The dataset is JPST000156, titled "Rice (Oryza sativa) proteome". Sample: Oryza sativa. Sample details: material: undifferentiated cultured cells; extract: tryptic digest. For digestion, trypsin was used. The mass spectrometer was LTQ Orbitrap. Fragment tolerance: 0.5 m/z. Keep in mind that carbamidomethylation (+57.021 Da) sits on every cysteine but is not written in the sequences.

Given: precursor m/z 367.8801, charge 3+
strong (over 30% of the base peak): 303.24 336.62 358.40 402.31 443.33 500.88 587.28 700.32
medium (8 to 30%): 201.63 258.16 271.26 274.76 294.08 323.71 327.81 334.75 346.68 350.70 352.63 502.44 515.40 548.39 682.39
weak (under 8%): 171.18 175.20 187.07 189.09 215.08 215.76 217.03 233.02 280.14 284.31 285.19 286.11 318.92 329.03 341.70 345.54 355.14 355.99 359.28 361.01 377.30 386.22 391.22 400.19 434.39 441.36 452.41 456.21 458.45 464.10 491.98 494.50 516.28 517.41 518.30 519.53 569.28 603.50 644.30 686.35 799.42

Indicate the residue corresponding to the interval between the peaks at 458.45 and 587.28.
A difference of 128.83 is observed; it matches glutamate (E), residue mass 129.04.

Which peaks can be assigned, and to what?
y1 = 175.20; a2 = 189.09; y3^2 = 201.63; y4^2 = 258.16; b5^2 = 294.08; y2 = 303.24; b6^2 = 350.70; y3 = 402.31; y7^2 = 443.33; b4 = 458.45; y8^2 = 500.88; y4 = 515.40; y4 13C = 516.28; b5 = 587.28; b6-H2O = 682.39; b6 = 700.32; b7 = 799.42

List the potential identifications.
TDKIEIVQR 0.99

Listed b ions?
b4, b5, b6 and b7.

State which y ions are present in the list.
y1, y2, y3, y4, y7 and y8.

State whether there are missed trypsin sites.
Cleavage did not occur after K3; the total is 1.

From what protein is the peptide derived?
Glutamate synthase 1 [NADH], chloroplastic (Os01g0681900, Q0JKD0), residues 1854 to 1862; it is shared, with other genes numbering 1.